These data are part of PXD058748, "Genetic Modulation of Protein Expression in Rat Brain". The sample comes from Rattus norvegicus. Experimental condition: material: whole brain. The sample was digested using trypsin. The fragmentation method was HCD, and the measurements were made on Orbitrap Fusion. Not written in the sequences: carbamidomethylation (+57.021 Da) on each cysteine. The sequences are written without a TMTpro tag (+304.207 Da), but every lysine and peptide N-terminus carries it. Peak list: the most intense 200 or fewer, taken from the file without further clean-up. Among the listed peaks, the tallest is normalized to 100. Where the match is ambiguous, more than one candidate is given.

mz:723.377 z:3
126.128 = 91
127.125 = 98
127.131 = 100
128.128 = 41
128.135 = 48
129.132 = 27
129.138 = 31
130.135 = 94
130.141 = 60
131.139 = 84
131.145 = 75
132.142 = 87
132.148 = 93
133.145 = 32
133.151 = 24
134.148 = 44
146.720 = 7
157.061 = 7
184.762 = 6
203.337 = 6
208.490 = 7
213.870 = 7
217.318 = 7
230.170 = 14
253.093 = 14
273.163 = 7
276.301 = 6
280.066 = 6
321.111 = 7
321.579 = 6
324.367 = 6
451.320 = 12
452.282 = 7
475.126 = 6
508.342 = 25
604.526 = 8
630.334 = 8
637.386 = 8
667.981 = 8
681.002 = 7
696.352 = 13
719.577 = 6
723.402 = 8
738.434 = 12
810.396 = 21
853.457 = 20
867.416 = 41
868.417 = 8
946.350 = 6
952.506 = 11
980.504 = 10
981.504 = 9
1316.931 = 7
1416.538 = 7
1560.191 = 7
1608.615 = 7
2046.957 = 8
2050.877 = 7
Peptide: FDENGLPTHDTEGK
Certainty: near certain, 99%
Also possible: none found
Modified residues: only the fixed ones; Theoretical neutral mass: 2167.1043 Da; Bond coverage: 10 of 13; From protein: Cysteine--tRNA ligase, cytoplasmic (Cars1, A6HYC6); Order not shown by the fragments: D2-E3, P7-H9
Annotated peaks:
| m/z | ion |
|---|---|
| 126.128 | tag reporter |
| 127.125 | tag reporter |
| 127.131 | tag reporter |
| 128.128 | tag reporter |
| 128.135 | tag reporter |
| 129.132 | tag reporter |
| 129.138 | tag reporter |
| 130.135 | tag reporter |
| 130.141 | tag reporter |
| 131.139 | tag reporter |
| 131.145 | tag reporter |
| 132.142 | tag reporter |
| 132.148 | tag reporter |
| 133.145 | tag reporter |
| 133.151 | tag reporter |
| 134.148 | tag reporter |
| 253.093 | internal-HD |
| 451.320 | y1 |
| 452.282 | b1 |
| 508.342 | y2 |
| 637.386 | y3 |
| 696.352 | b3 |
| 738.434 | y4 |
| 810.396 | b4 |
| 853.457 | y5 |
| 867.416 | b5 |
| 868.417 | b5 13C |
| 952.506 | a6 |
| 980.504 | b6 |
| 981.504 | b6 13C |